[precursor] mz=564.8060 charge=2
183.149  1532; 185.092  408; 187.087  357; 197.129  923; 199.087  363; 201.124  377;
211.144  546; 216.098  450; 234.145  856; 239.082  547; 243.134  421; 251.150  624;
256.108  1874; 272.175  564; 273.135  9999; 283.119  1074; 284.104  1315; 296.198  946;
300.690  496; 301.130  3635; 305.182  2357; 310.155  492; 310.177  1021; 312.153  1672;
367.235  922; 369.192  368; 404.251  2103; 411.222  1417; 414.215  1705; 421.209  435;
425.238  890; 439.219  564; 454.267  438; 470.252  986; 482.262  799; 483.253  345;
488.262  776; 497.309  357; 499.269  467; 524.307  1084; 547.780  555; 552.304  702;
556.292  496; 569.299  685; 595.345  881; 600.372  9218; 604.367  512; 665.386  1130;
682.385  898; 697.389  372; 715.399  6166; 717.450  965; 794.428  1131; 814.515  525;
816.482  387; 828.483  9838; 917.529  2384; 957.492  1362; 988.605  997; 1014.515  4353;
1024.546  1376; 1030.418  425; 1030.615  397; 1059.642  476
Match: NWLDPVVASK
Probability correct: 0.99
Mods: none
Share of listed intensity explained: 62%
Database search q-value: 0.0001
Protein: Phosphatidylinositol transfer protein CSR1 (CSR1, Q06705)
Location: 277-286
Protein's organism: Saccharomyces cerevisiae
Neutral mass: 1127.597 Da
Order not shown by the fragments: N1-W2, P5-V6, S9-K10
Interpreted peaks:
183.149  1532 "?"; 185.092  408 "?"; 187.087  357 "?"; 197.129  923 "int. PV"; 199.087  363 "?"; 201.124  377 "?";
211.144  546 "?"; 216.098  450 "?"; 234.145  856 "y2"; 239.082  547 "?"; 243.134  421 "?"; 251.150  624 "?";
256.108  1874 "?"; 272.175  564 "?"; 273.135  9999 "a2"; 283.119  1074 "b2-H2O"; 284.104  1315 "b2-NH3"; 296.198  946 "int. PVV";
300.690  496 "y6++"; 301.130  3635 "b2"; 305.182  2357 "y3"; 310.155  492 "?"; 310.177  1021 "?"; 312.153  1672 "int. DPV";
367.235  922 "int. PVVA"; 369.192  368 "?"; 404.251  2103 "y4"; 411.222  1417 "int. DPVV"; 414.215  1705 "b3"; 421.209  435 "?";
425.238  890 "int. LDPV"; 439.219  564 "?"; 454.267  438 "int. PVVAS"; 470.252  986 "?"; 482.262  799 "?"; 483.253  345 "?";
488.262  776 "?"; 497.309  357 "?"; 499.269  467 "y9-NH3++"; 524.307  1084 "?"; 547.780  555 "?"; 552.304  702 "?";
556.292  496 "prec-NH3++"; 569.299  685 "?"; 595.345  881 "?"; 600.372  9218 "y6"; 604.367  512 "?"; 665.386  1130 "?";
682.385  898 "?"; 697.389  372 "y7-H2O"; 715.399  6166 "y7"; 717.450  965 "?"; 794.428  1131 "?"; 814.515  525 "?";
816.482  387 "?"; 828.483  9838 "y8"; 917.529  2384 "?"; 957.492  1362 "?"; 988.605  997 "?"; 1014.515  4353 "?";
1024.546  1376 "?"; 1030.418  425 "?"; 1030.615  397 "?"; 1059.642  476 "?"

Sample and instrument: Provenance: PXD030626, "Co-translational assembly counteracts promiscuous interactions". The biological material was derived from Saccharomyces cerevisiae. Conditions of this sample: material: affinity pull-down eluate. Digestion of the proteins employed trypsin. Data were collected on Orbitrap Fusion Lumos. Fragment m/z values are singly charged equivalents where a charge could be assigned, and as recorded otherwise.